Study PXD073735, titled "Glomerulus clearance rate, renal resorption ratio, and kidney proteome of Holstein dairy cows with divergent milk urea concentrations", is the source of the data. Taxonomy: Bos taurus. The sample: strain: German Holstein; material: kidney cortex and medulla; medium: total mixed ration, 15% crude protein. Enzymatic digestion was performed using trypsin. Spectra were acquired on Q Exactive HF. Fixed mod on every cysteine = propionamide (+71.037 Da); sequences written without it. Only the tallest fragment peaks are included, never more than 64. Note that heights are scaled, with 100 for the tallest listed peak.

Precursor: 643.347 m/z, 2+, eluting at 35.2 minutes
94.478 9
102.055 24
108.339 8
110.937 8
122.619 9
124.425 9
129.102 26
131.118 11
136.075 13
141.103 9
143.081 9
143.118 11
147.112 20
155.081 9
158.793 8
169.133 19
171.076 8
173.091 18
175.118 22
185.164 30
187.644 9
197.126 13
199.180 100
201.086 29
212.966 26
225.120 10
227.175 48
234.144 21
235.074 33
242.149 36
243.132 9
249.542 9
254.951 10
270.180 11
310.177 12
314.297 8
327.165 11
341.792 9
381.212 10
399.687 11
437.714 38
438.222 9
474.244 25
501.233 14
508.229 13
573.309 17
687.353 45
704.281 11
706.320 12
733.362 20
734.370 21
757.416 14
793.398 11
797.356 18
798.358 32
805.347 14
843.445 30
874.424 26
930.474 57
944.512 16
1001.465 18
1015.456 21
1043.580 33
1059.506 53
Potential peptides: {"LLESGVNVNQGR": 0.99}
Elemental formula: C53H92N18O19
Taxon: Bos taurus
Measured neutral mass: 1284.679 Da
Residues whose order the peaks leave open: G5-V6, N9-G11
Interpreted peaks:
102.06	immonium E
175.12	y1+
199.18	a2+
227.18	b2+
474.24	y4+
573.31	y5+
687.35	y6+
843.45	y8+
930.47	y9+
1059.51	y10+